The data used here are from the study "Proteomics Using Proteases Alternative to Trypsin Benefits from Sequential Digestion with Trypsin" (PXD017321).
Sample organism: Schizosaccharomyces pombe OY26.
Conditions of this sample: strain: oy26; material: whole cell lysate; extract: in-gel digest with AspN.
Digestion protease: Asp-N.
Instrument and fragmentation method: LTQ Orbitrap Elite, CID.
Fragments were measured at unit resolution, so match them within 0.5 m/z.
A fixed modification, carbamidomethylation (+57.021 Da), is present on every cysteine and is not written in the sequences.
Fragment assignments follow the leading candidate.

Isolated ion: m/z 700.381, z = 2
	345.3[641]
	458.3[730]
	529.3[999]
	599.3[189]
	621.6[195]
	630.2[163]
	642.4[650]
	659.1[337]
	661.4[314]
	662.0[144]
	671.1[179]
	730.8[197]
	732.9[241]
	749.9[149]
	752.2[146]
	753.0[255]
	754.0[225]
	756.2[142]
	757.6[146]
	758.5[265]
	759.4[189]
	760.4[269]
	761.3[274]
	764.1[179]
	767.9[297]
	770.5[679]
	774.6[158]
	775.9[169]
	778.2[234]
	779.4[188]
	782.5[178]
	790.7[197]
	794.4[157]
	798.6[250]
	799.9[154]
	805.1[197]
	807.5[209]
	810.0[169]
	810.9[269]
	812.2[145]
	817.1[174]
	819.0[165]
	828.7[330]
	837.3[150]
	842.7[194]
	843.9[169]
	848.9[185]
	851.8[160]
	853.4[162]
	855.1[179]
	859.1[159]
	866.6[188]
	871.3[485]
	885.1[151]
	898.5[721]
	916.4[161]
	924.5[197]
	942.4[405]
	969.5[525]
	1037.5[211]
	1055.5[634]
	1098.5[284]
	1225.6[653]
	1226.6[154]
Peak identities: 345.3 (y3); 458.3 (y4); 529.3 (y5); 599.3 (y11++); 630.2 (b6); 642.4 (y6); 770.5 (y7); 853.4 (b8-H2O); 871.3 (b8); 898.5 (y8); 924.5 (b9-H2O); 942.4 (b9); 969.5 (y9); 1037.5 (b10-H2O); 1055.5 (b10); 1098.5 (y10); 1225.6 (b12); 1226.6 (b12 isotope)
Proposed sequence: DSVQ[+0.9840]AQQIALGLR (firm)
Formula: C59H102N18O21; Calculated monoisotopic mass: 1398.7467 Da; Share of listed intensity explained: 48%; Bond coverage: 10 of 12; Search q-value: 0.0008; Protein's organism: Schizosaccharomyces pombe; Order taken from the database: D1-S2, G11-L12